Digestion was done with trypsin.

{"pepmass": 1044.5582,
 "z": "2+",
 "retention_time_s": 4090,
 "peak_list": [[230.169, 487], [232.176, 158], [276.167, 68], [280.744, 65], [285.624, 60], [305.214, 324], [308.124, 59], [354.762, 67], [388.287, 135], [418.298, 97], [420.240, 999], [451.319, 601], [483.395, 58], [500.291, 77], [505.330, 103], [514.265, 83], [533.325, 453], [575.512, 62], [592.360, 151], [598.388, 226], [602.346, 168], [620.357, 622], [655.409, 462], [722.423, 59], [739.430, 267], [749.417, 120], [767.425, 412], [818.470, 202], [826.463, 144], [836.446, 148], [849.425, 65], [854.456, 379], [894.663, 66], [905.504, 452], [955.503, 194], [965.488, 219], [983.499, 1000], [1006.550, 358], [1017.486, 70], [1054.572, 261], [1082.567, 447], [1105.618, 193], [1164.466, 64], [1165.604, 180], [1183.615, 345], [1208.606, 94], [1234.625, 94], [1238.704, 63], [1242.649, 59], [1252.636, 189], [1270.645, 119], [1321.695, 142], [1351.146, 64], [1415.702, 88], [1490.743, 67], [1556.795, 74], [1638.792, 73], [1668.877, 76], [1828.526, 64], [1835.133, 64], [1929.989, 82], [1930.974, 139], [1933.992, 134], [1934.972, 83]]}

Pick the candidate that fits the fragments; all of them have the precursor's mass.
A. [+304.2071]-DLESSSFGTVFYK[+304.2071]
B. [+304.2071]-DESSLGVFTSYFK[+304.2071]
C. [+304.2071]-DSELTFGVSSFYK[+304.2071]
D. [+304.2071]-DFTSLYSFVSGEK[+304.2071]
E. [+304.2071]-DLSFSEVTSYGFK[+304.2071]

Option E: [+304.2071]-DLSFSEVTSYGFK[+304.2071]. The counts of b and y ions that match are 5 for A, 6 for B, 3 for C, 3 for D and 19 for E.

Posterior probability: 99%
Fragment matches:
mz,ion
305.21,intact tag
308.12,internal SYG
420.24,b1
451.32,y1
505.33,a2
533.33,b2
592.36,a3
598.39,y2
602.35,b3-H2O
620.36,b3
655.41,y3
739.43,a4
749.42,b4-H2O
767.43,b4
818.47,y4
826.46,a5
836.45,b5-H2O
854.46,b5
905.50,y5
955.50,a6
965.49,b6-H2O
983.50,b6
1006.55,y6
1054.57,a7
1082.57,b7
1105.62,y7
1165.60,b8-H2O
1183.62,b8
1242.65,a9
1252.64,b9-H2O
1270.65,b9
1321.70,y9
1415.70,b10-H2O
1490.74,b11
1668.88,y12